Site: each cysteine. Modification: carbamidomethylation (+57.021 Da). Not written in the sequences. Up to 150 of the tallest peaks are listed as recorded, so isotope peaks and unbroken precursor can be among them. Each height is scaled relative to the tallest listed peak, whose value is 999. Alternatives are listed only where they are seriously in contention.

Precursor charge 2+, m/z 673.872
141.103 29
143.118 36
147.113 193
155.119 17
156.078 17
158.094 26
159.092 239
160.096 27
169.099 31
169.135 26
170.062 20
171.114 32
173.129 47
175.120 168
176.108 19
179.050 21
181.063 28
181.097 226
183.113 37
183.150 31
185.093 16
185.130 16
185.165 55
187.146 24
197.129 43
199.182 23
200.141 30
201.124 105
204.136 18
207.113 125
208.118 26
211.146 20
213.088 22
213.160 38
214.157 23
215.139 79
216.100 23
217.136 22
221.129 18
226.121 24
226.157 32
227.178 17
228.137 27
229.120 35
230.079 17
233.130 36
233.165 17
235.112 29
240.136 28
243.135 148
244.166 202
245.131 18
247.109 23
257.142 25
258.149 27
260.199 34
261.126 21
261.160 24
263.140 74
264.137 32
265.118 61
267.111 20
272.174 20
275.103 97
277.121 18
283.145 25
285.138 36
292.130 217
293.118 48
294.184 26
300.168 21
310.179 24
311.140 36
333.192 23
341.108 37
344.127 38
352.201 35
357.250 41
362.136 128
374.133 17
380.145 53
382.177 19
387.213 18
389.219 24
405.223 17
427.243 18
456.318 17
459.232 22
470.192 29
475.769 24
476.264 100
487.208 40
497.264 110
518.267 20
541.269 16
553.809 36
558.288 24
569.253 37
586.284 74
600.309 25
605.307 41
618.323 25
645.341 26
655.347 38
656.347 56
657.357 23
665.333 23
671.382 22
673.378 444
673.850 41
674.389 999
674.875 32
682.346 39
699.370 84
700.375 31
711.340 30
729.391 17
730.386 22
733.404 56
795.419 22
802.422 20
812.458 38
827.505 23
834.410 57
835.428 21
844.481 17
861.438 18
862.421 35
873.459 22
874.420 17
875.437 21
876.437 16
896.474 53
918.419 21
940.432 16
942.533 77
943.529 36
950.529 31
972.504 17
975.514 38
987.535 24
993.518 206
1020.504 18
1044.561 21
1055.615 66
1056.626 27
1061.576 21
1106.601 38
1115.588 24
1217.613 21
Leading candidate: YQIDSGNIVIPK
Est. probability: 99%
Could also be: none found
Modified residues: none
Share of listed intensity explained: 14%
Backbone bonds with an ion: 7 of 11
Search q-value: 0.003
Residues the ladder does not order: Y1-Q2, S5-I8
Ions assigned:
y1: 147.113
y2-H2O: 226.157
y2: 244.166
a2: 264.137
b2-NH3: 275.103
b2: 292.130
y3: 357.250
y4: 456.318
y8: 827.505
y9: 942.533
y9 13C: 943.529
y10: 1055.615
y10 13C: 1056.626

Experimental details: Source species: Bombyx mori. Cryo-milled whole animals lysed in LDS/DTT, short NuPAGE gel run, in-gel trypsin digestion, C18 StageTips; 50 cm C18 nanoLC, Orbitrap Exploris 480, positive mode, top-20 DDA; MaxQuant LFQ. Sample conditions: material: whole animal; time: pupa, day 3 post-pupation; stage: pupa. The digest was prepared with trypsin. Instrument = Orbitrap Exploris 480; fragmentation = HCD.